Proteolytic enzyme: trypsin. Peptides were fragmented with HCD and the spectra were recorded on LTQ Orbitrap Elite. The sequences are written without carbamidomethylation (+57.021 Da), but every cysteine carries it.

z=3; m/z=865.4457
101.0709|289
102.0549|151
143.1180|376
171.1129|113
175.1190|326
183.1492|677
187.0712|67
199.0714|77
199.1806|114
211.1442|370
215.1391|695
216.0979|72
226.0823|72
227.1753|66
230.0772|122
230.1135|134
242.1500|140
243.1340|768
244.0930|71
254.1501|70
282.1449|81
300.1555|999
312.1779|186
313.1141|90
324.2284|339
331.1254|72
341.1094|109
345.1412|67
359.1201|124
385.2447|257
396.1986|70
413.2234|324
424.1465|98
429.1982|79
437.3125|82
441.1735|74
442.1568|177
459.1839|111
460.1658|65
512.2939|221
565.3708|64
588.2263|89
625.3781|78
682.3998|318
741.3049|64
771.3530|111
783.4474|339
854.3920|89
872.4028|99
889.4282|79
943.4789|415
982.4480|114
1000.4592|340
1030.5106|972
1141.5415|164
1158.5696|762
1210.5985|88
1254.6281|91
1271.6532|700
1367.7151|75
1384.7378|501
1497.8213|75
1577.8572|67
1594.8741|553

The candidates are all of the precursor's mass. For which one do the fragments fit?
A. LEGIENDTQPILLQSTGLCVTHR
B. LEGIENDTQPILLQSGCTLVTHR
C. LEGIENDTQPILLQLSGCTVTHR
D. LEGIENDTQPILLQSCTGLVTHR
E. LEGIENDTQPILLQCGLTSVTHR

D = LEGIENDTQPILLQSCTGLVTHR. The matched b and y ions number 17 for A, 18 for B, 16 for C, 20 for D and 16 for E.

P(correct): 99%
Fragment matches: immonium Q at 101.0709, immonium E at 102.0549, int GI-CO at 143.1180, int GI at 171.1129, y1 at 175.1190, int PI-CO at 183.1492, int EG at 187.0712, int IL-CO at 199.1806, int PI at 211.1442, a2 at 215.1391, int QS at 216.0979, int EN-H2O at 226.0823, int IL at 227.1753, int ND at 230.0772, int TQ at 230.1135, int LQ at 242.1500, b2 at 243.1340, int EN at 244.0930, b3-H2O at 282.1449, b3 at 300.1555, y2 at 312.1779, int NDT-H2O at 313.1141, int PIL at 324.2284, int NDT at 331.1254, int END-H2O at 341.1094, int DTQ at 345.1412, int END at 359.1201, y3-NH3 at 396.1986, y3 at 413.2234, int EGIE at 429.1982, int PILL at 437.3125, int NDTQ at 459.1839, int ENDT at 460.1658, y4 at 512.2939, int PILLQ at 565.3708, y5 at 625.3781, y6 at 682.3998, b7 at 771.3530, y7 at 783.4474, b8-H2O at 854.3920, b8 at 872.4028, y8 at 943.4789, b9-H2O at 982.4480, b9 at 1000.4592, y9 at 1030.5106, y10-NH3 at 1141.5415, y10 at 1158.5696, b11 at 1210.5985, y11-NH3 at 1254.6281, y11 at 1271.6532, y12-NH3 at 1367.7151, y12 at 1384.7378, y13 at 1497.8213, y14-NH3 at 1577.8572, y14 at 1594.8741